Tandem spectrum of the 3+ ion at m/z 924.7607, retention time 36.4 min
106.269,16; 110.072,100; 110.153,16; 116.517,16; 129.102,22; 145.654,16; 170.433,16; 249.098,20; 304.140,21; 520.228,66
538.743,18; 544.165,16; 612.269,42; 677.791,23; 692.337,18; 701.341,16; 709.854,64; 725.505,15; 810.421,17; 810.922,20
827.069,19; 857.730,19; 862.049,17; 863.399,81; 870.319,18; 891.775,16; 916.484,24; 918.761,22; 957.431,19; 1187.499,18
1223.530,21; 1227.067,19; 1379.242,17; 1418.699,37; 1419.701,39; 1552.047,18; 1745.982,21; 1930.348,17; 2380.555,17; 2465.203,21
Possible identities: {"SPHTEIYEHEMPGGQYSNLQQQAK": 0.60, "something unlisted": 0.40}
Neutral mass: 2771.260 Da
Matched peaks: {"Imm-H": 110.07, "y1-H2O": 129.10, "b3-H2O": 304.14, "b9-H2O++": 538.74, "b10++": 612.27, "b11++": 677.79, "y13-NH3++": 701.34, "y13++": 709.85, "y22+++": 863.40, "y8": 916.48, "prec-H2O+++": 918.76, "b8": 957.43, "b10": 1223.53, "y13": 1418.70, "y13 isotope": 1419.70}

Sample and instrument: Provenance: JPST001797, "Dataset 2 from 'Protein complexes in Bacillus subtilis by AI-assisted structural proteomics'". The sample originates from Bacillus subtilis subsp. subtilis str. 168. The sample: strain: 168; material: cell debris (insoluble fraction); treatment: in-cell crosslinking with DSSO; fraction: SCX 14. The proteins underwent trypsin digestion. Instrument | Q Exactive HF.